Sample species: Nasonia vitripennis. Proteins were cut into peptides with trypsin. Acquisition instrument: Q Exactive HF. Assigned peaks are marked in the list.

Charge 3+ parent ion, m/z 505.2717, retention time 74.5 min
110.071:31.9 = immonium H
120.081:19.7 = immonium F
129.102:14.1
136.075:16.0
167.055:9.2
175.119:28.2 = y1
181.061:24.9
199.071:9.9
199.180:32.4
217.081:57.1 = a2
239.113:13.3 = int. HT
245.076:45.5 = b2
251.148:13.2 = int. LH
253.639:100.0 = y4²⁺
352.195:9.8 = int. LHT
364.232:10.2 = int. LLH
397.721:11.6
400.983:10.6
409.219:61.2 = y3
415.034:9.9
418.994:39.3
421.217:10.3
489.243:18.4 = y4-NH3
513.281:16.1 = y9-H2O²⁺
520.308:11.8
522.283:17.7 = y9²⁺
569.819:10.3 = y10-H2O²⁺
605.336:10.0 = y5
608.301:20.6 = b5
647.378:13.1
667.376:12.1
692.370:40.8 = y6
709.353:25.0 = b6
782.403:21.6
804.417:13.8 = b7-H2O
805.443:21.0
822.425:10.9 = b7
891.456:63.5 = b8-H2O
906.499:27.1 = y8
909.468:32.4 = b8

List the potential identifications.
DELLHTLSVPSFR
Conf.: firm

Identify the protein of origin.
SHSP domain-containing protein (100114572, A0A7M7QS06), residues 33 to 45.

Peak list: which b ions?
b2, b5, b6, b7 and b8.